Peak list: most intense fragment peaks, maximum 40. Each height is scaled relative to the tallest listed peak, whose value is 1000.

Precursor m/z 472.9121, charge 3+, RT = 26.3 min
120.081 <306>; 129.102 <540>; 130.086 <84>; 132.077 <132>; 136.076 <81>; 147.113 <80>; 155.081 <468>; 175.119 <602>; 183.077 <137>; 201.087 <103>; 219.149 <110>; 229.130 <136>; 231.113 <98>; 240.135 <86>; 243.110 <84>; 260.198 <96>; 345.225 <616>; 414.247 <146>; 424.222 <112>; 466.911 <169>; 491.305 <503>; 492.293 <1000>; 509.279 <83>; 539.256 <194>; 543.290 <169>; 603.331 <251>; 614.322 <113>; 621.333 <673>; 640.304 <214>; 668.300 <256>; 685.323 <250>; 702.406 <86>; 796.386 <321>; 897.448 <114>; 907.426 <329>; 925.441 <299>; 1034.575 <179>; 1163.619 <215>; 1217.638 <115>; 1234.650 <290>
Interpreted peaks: 120.08 imm(F), 155.08 a2, 175.12 y1, 183.08 b2, 201.09 int AE, 229.13 y2-NH3, 345.23 y3, 414.25 int REK, 466.91 prec-H2O+++, 492.29 y4, 509.28 y8-NH3++, 539.26 b5, 543.29 int EREK, 603.33 y5-H2O, 621.33 y5, 640.30 a6, 668.30 b6, 796.39 b7, 897.45 a8, 907.43 b8-H2O, 925.44 b8, 1034.58 y8, 1163.62 y9, 1217.64 y10-NH3, 1234.65 y10
Suggested sequence: [-17.0265]-QAAEREKEFVAR
Est. probability: 99%
Modifications: cyclisation to pyroglutamate on the N-terminus
Chemical formula: C61H97N19O20
Precursor error: -0.9 ppm
Bond coverage: 9 of 11
Order taken from the database: Q1-A2, V10-A11

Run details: The sample was prepared from Homo sapiens. Conditions of this sample: strain: ARPE-19; material: late endosomes; genotype: wild type. The proteins underwent trypsin digestion. Instrument: Q Exactive HF.